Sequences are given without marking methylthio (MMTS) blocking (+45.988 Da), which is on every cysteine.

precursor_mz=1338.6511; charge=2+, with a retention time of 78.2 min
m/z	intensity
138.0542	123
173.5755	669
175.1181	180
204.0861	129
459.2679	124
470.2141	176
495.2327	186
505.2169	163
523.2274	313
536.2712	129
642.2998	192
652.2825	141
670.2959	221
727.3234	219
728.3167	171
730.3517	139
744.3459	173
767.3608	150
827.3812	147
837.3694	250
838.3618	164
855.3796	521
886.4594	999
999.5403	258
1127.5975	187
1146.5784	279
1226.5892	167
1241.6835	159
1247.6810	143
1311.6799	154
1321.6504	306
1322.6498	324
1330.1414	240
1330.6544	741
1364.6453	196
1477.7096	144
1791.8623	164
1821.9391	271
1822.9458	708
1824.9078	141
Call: EQQHFGQPSSYFLQLPQAMGLNR [90%]
PTMs: none
Elemental formula: C119H178N34O35S
Calculated mass: 2675.2915 Da
Precursor error: -1.4 ppm
From protein: Kynurenine--oxoglutarate transaminase 1 (Kyat1, Q8BTY1)
Position in protein: 295-317
Protein's organism: Mus musculus
Observed mass: 2675.288 Da
Residues the ladder does not order: E1-H4, P8-L13, P16-M19, G20-N22
Ion assignments:
mz,ion
175.1181,y1
459.2679,y4
886.4594,y8
999.5403,y9
1127.5975,y10
1821.9391,y16
523.2274,b4
670.2959,b5
727.3234,b6
855.3796,b7
505.2169,b4-H2O
652.2825,b5-H2O
837.3694,b7-H2O
838.3618,b7-NH3
495.2327,a4
642.2998,a5
827.3812,a7
1330.1414,precursor-NH3++
470.2141,int(QHFG)
1330.6544,precursor-NH3++ iso1

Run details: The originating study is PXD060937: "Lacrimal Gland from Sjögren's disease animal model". The material is from Mus musculus. Digestion of the proteins employed trypsin. Spectra were recorded on Orbitrap Fusion ETD using HCD fragmentation.